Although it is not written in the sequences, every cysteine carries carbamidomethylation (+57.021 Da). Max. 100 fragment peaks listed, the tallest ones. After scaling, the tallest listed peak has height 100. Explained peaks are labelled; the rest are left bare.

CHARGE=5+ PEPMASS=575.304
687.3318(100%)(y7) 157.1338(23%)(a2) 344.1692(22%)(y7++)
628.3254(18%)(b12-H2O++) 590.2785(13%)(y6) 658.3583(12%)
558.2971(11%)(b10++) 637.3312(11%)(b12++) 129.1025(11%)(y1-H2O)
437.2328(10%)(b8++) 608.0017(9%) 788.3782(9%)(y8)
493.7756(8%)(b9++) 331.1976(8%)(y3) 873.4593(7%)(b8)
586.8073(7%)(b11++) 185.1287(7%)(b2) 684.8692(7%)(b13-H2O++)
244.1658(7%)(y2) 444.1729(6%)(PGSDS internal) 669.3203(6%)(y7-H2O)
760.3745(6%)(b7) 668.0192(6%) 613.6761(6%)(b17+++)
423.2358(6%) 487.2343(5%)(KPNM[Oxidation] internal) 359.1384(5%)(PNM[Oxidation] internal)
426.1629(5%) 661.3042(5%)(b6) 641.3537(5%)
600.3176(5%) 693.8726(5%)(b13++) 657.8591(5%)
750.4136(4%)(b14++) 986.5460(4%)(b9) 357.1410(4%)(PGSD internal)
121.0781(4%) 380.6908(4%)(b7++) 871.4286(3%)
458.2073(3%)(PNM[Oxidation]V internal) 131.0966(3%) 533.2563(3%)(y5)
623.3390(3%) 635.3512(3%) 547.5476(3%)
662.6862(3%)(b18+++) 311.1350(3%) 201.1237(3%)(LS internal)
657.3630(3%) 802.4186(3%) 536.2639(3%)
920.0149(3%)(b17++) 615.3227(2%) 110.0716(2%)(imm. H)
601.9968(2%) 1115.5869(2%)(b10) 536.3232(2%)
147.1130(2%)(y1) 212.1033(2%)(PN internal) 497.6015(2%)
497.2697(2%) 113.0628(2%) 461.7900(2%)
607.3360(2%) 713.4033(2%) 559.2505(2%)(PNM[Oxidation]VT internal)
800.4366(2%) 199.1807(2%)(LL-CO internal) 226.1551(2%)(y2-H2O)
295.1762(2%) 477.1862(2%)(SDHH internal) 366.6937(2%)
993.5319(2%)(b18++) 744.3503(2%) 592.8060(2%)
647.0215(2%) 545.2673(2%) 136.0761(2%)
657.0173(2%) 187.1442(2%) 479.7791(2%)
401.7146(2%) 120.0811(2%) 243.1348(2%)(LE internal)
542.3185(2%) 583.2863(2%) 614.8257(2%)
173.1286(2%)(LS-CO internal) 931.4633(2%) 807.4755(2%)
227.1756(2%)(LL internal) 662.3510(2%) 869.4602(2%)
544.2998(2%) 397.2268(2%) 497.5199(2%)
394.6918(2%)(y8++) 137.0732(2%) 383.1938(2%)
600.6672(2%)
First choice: ALSDHHVLLEGTLLKPNM[Oxidation]VTPGSDSPK
ID confidence: 99%
Modified residues: oxidation on M18 | Share of listed intensity explained: 72% | Organism: Arabidopsis thaliana | Measured neutral mass: 2871.484 Da | Residues the ladder does not order: A1-L2, S3-H6, K15-N17, S23-D24

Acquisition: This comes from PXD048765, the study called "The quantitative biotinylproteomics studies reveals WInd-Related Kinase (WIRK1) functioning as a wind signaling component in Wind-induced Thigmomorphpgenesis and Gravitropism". The specimen is from Arabidopsis thaliana. Sample conditions: material: aerial parts; treatment: wind 4 m/s for 5 min; genotype: MKK1-TurboID transgenic. Instrument: Orbitrap Fusion Lumos.